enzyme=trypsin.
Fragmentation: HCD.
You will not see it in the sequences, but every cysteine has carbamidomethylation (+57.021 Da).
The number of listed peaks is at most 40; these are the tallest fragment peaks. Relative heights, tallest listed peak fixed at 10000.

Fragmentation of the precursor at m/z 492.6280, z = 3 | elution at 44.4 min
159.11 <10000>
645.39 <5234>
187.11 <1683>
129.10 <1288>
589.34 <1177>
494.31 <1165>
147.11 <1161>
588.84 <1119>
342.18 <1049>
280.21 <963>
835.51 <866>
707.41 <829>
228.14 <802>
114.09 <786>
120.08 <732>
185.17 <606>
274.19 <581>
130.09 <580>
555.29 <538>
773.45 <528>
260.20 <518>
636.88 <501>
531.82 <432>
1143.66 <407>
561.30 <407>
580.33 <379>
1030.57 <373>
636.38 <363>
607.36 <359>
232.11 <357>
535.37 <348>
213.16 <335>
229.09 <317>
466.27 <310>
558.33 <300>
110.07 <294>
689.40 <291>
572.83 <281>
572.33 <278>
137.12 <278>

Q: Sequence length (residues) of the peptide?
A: A total of 13 residues.

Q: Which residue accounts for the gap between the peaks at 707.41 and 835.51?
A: Gap 128.10: lysine (K), residue mass 128.09.

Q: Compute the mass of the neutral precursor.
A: 1474.862 Da, found by subtracting 1.00728 from the m/z and multiplying the difference by 3.

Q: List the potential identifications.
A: SVLNNLKGDKFIK
Estimated probability: 99%

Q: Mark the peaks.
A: 147.11 is y1, 260.20 is y2, 535.37 is y4, 707.41 is y6, 835.51 is y7, 531.82 is y9^2, 588.84 is y10^2, 645.39 is y11^2, 187.11 is b2, 129.10 is y1-18, 130.09 is y1-17, 689.40 is y6-18, 580.33 is y10-17^2, 636.38 is y11-18^2, 636.88 is y11-17^2, 159.11 is a2, 185.17 is VL-28 internal, 213.16 is VL internal, 228.14 is LN internal, 229.09 is NN internal, 342.18 is LNN internal, 120.08 is imm. F, 589.34 is y10^2 13C